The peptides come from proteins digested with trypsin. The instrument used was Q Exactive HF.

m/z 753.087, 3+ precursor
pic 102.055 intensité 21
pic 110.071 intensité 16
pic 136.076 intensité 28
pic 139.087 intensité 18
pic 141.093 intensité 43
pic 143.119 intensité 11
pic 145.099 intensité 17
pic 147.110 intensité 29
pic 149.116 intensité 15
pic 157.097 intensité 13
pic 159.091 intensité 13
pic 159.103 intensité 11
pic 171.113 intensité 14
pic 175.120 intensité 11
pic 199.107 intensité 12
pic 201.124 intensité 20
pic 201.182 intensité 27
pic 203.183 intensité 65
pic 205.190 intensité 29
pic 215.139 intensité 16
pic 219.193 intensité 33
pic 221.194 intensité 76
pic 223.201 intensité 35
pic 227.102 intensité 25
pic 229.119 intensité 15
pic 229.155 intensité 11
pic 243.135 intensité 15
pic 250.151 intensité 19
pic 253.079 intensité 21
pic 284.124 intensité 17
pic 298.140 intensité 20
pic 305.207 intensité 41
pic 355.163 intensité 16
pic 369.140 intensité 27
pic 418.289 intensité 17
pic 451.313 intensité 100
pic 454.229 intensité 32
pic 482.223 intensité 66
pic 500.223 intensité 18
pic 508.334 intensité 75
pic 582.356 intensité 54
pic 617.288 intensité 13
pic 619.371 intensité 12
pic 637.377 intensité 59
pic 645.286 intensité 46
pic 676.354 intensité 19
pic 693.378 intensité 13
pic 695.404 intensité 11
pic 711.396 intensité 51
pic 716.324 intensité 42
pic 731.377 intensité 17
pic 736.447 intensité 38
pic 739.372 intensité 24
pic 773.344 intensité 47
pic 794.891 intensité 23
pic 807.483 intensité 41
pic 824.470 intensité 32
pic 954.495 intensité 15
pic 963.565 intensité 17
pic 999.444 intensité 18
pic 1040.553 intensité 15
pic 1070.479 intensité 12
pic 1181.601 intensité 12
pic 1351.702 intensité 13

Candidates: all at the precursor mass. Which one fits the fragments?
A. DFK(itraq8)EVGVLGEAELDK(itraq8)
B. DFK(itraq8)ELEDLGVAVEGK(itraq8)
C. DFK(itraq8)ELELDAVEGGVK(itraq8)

Candidate B.

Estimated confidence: 99%
Explained peaks:
- y1, 451.313
- y2, 508.334
- y3, 637.377
- y5, 807.483
- y4, 736.447
- E immonium, 102.055
- b9++, 676.354
- y7, 963.565
- b9, 1351.702
- b7, 1181.601
- y3-H2O, 619.371
- b3, 695.404